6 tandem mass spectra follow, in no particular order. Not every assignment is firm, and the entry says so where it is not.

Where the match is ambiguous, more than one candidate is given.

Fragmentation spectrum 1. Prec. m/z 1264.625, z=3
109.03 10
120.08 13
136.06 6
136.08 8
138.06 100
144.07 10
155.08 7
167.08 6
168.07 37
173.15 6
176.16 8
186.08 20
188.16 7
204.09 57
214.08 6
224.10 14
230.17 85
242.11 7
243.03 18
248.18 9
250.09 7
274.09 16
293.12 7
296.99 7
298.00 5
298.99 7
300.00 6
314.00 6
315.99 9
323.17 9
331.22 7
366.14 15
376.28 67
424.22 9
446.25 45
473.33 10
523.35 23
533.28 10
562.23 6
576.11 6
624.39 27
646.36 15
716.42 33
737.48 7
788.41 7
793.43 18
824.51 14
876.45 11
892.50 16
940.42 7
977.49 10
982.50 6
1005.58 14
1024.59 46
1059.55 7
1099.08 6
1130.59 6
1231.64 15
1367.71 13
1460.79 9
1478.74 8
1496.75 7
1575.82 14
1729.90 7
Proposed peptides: {"[TMT6plex]-TDSLFVLPSRDDAT[Phospho]PVRDEPMDAESITFK[TMT6plex] selected as M+1": 0.99}
Modifications: a TMT 6/10/11-plex tag on the N-terminus, phosphorylation on T14 and a TMT 6/10/11-plex tag on K29
Intensity explained: 49%
Peak annotations:
109.03 10 unknown
120.08 13 F immonium
136.06 6 unknown
136.08 8 unknown
138.06 100 unknown
144.07 10 unknown
155.08 7 unknown
167.08 6 unknown
168.07 37 unknown
173.15 6 unknown
176.16 8 unknown
186.08 20 unknown
188.16 7 unknown
204.09 57 unknown
214.08 6 unknown
224.10 14 unknown
230.17 85 intact tag
242.11 7 unknown
243.03 18 unknown
248.18 9 unknown
250.09 7 unknown
274.09 16 unknown
293.12 7 unknown
296.99 7 unknown
298.00 5 unknown
298.99 7 unknown
300.00 6 unknown
314.00 6 unknown
315.99 9 unknown
323.17 9 unknown
331.22 7 b1
366.14 15 unknown
376.28 67 y1
424.22 9 unknown
446.25 45 b2
473.33 10 unknown
523.35 23 y2
533.28 10 b3
562.23 6 unknown
576.11 6 unknown
624.39 27 y3
646.36 15 b4
716.42 33 unknown
737.48 7 y4
788.41 7 b12++
793.43 18 b5
824.51 14 y5
876.45 11 unknown
892.50 16 b6
940.42 7 unknown
977.49 10 unknown
982.50 6 y15++
1005.58 14 b7
1024.59 46 y7
1059.55 7 y17-H3PO4++
1099.08 6 b18-H3PO4++
1130.59 6 unknown
1231.64 15 precursor-H3PO4+++
1367.71 13 y10
1460.79 9 b11
1478.74 8 y11-H2O
1496.75 7 y11
1575.82 14 b12
1729.90 7 b14-H3PO4

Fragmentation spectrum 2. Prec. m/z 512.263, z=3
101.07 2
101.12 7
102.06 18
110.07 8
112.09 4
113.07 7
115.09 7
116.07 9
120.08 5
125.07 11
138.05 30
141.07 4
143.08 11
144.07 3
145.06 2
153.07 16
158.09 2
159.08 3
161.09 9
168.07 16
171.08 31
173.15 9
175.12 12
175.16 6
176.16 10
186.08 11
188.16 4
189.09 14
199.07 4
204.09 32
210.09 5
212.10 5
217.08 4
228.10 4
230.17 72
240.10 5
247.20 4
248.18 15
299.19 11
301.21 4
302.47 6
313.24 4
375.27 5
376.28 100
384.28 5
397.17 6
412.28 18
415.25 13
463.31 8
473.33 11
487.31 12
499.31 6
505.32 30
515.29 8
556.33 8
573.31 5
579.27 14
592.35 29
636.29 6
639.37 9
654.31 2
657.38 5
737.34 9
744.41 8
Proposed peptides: {"[TMT6plex]-S[Phospho]ISGTSTSEK[TMT6plex]": 0.99}
Modifications: a TMT 6/10/11-plex tag on the N-terminus, phosphorylation on S1 and a TMT 6/10/11-plex tag on K10
Intensity explained: 45%
Peak annotations:
101.07 2 unknown
101.12 7 unknown
102.06 18 E immonium
110.07 8 unknown
112.09 4 unknown
113.07 7 unknown
115.09 7 unknown
116.07 9 unknown
120.08 5 unknown
125.07 11 unknown
138.05 30 unknown
141.07 4 unknown
143.08 11 unknown
144.07 3 unknown
145.06 2 unknown
153.07 16 unknown
158.09 2 unknown
159.08 3 unknown
161.09 9 unknown
168.07 16 unknown
171.08 31 unknown
173.15 9 unknown
175.12 12 unknown
175.16 6 unknown
176.16 10 unknown
186.08 11 unknown
188.16 4 unknown
189.09 14 unknown
199.07 4 unknown
204.09 32 unknown
210.09 5 unknown
212.10 5 unknown
217.08 4 unknown
228.10 4 unknown
230.17 72 intact tag
240.10 5 unknown
247.20 4 unknown
248.18 15 unknown
299.19 11 unknown
301.21 4 unknown
302.47 6 unknown
313.24 4 unknown
375.27 5 unknown
376.28 100 y1
384.28 5 unknown
397.17 6 b1
412.28 18 b2-H3PO4
415.25 13 unknown
463.31 8 unknown
473.33 11 unknown
487.31 12 y2-H2O
499.31 6 b3-H3PO4
505.32 30 y2
515.29 8 unknown
556.33 8 b4-H3PO4
573.31 5 unknown
579.27 14 b3-H2O
592.35 29 y3
636.29 6 b4-H2O
639.37 9 unknown
654.31 2 b4
657.38 5 b5-H3PO4
737.34 9 b5-H2O
744.41 8 b6-H3PO4

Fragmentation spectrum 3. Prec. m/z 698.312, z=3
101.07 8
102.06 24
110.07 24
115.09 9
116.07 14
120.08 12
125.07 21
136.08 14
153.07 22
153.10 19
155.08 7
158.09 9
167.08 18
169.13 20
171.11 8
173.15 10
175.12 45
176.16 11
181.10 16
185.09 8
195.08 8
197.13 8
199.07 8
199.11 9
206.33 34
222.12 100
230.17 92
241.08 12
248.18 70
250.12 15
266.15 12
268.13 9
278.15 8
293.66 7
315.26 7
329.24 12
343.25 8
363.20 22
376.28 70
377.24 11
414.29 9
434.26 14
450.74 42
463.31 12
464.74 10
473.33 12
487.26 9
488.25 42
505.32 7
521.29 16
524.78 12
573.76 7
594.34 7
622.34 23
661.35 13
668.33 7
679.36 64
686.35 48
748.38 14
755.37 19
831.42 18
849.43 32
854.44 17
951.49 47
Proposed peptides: {"[TMT6plex]-FGSTGST[Phospho]PPVS[Phospho]PTPSER": 0.80, "[TMT6plex]-FGSTGS[Phospho]TPPVS[Phospho]PTPSER": 0.20}
Peak annotations (best match):
101.07 8 unknown
102.06 24 E immonium
110.07 24 unknown
115.09 9 unknown
116.07 14 unknown
120.08 12 F immonium
125.07 21 unknown
136.08 14 unknown
153.07 22 unknown
153.10 19 unknown
155.08 7 unknown
158.09 9 y1-NH3
167.08 18 unknown
169.13 20 unknown
171.11 8 unknown
173.15 10 unknown
175.12 45 y1
176.16 11 unknown
181.10 16 unknown
185.09 8 unknown
195.08 8 unknown
197.13 8 unknown
199.07 8 unknown
199.11 9 unknown
206.33 34 unknown
222.12 100 unknown
230.17 92 intact tag
241.08 12 unknown
248.18 70 unknown
250.12 15 unknown
266.15 12 unknown
268.13 9 unknown
278.15 8 unknown
293.66 7 unknown
315.26 7 unknown
329.24 12 unknown
343.25 8 unknown
363.20 22 unknown
376.28 70 unknown
377.24 11 b1
414.29 9 unknown
434.26 14 b2
450.74 42 unknown
463.31 12 unknown
464.74 10 unknown
473.33 12 unknown
487.26 9 unknown
488.25 42 y4
505.32 7 unknown
521.29 16 b3
524.78 12 y10-H3PO4++
573.76 7 y10++
594.34 7 a4
622.34 23 b4
661.35 13 b5-H2O
668.33 7 y6-H2O
679.36 64 b5
686.35 48 y6
748.38 14 b6-H2O
755.37 19 y7-H3PO4
831.42 18 unknown
849.43 32 b7-H3PO4
854.44 17 y8-H3PO4
951.49 47 y9-H3PO4

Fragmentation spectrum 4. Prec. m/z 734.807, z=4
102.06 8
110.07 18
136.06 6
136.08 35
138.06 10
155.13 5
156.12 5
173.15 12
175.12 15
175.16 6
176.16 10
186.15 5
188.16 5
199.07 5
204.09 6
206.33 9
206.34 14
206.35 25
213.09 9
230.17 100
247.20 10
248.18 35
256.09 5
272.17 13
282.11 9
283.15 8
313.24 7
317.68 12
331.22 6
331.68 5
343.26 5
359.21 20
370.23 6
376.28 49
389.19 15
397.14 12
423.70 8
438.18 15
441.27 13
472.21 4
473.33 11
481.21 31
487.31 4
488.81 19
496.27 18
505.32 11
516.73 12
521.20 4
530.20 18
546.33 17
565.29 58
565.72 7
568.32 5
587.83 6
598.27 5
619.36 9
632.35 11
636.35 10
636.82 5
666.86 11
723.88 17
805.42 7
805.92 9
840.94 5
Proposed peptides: not identified

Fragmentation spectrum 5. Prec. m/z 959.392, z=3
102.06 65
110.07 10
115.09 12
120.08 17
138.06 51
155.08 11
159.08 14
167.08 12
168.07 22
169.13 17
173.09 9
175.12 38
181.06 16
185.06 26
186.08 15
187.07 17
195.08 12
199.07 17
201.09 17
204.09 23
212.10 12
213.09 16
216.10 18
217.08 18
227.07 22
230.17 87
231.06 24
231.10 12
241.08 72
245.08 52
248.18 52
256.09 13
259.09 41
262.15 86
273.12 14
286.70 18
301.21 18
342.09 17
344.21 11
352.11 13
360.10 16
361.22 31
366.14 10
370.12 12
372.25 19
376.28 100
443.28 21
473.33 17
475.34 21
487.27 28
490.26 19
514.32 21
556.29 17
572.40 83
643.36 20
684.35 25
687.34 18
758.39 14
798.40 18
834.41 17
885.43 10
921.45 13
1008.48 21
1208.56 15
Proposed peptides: not identified

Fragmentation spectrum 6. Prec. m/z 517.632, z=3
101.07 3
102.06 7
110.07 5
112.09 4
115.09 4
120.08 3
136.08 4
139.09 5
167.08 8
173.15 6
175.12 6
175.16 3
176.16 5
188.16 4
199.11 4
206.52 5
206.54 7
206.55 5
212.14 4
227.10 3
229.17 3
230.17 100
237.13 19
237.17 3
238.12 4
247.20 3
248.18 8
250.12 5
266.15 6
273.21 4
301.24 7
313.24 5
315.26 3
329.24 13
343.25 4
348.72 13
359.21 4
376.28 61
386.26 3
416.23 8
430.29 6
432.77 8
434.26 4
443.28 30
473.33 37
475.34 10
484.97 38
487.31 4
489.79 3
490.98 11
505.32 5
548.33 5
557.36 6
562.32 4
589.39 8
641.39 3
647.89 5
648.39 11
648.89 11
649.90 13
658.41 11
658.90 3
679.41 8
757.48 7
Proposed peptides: {"[TMT6plex]-VNPRVS[Phospho]NVK[TMT6plex]": 0.99}
Modifications: a TMT 6/10/11-plex tag on the N-terminus, phosphorylation on S6 and a TMT 6/10/11-plex tag on K9
Intensity explained: 51%
Peak annotations:
101.07 3 unknown
102.06 7 unknown
110.07 5 unknown
112.09 4 R-NH3 immonium
115.09 4 unknown
120.08 3 unknown
136.08 4 unknown
139.09 5 unknown
167.08 8 unknown
173.15 6 unknown
175.12 6 unknown
175.16 3 unknown
176.16 5 unknown
188.16 4 unknown
199.11 4 unknown
206.52 5 unknown
206.54 7 unknown
206.55 5 unknown
212.14 4 unknown
227.10 3 unknown
229.17 3 unknown
230.17 100 intact tag
237.13 19 unknown
237.17 3 unknown
238.12 4 unknown
247.20 3 unknown
248.18 8 unknown
250.12 5 unknown
266.15 6 unknown
273.21 4 unknown
301.24 7 a1
313.24 5 unknown
315.26 3 unknown
329.24 13 b1
343.25 4 unknown
348.72 13 b4++
359.21 4 unknown
376.28 61 y1
386.26 3 unknown
416.23 8 unknown
430.29 6 unknown
432.77 8 b6-H3PO4++
434.26 4 unknown
443.28 30 b2
473.33 37 unknown
475.34 10 y2
484.97 38 precursor-H3PO4+++
487.31 4 unknown
489.79 3 b7-H3PO4++
490.98 11 unknown
505.32 5 unknown
548.33 5 unknown
557.36 6 unknown
562.32 4 unknown
589.39 8 y3
641.39 3 unknown
647.89 5 unknown
648.39 11 unknown
648.89 11 unknown
649.90 13 unknown
658.41 11 y4-H3PO4
658.90 3 unknown
679.41 8 b4-NH3
757.48 7 y5-H3PO4

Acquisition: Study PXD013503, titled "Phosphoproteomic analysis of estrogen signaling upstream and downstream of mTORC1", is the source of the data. The analysed material came from Homo sapiens. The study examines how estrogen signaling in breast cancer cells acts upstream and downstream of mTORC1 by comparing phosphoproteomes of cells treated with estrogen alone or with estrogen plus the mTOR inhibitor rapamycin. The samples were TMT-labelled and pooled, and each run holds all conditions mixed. The instrument was Q Exactive.